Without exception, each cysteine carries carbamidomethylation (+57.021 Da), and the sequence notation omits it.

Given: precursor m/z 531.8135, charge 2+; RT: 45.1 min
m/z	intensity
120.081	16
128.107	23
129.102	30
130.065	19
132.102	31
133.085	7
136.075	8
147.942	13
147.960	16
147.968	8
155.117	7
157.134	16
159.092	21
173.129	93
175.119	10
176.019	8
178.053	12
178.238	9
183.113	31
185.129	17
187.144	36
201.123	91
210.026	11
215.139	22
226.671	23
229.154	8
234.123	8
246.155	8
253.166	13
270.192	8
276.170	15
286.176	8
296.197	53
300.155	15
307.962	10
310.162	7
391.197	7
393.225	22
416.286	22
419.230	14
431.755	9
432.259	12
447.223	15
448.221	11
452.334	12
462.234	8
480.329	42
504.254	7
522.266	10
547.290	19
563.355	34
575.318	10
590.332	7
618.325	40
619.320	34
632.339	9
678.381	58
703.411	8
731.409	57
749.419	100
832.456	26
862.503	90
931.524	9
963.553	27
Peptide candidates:
- VTLADFKGVL [99%]
Molecular formula: C50H83N11O14; Calculated monoisotopic mass: 1061.6121 Da; Precursor mass error: +0.3 ppm; Backbone bonds with an ion: 8 of 9; Species: Homo sapiens; Measured neutral mass: 1061.612 Da; Stretches of unproven order: K7-G8
Annotation: 120.08 = immonium F, 132.10 = y1, 157.13 = int LA-CO, 173.13 = a2, 183.11 = b2-H2O, 185.13 = int LA, 187.14 = int TL-CO, 201.12 = b2, 215.14 = int TL, 276.17 = int FK, 286.18 = int TLA, 296.20 = b3-H2O, 300.16 = int LAD, 391.20 = int DFK, 416.29 = y4, 431.76 = y8++, 432.26 = int FKGV, 447.22 = int LADF, 448.22 = int DFKG, 462.23 = int ADFK, 563.36 = y5, 678.38 = y6, 731.41 = y7-H2O, 749.42 = y7, 832.46 = b8, 862.50 = y8, 931.52 = b9, 963.55 = y9

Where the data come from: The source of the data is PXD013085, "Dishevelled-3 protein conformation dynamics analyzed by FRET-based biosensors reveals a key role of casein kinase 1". The sample was sourced from Homo sapiens. The sample: strain: HEK293; material: immunoprecipitated FLAG-DVL3 gel band from cells; genotype: FLAG-DVL3 overexpression; extract: in-gel trypsin/chymotrypsin digest, unenriched; method: nanoLC-MS/MS DDA HCD, 65 min gradient. Cleaved with trypsin. Frag. method: HCD.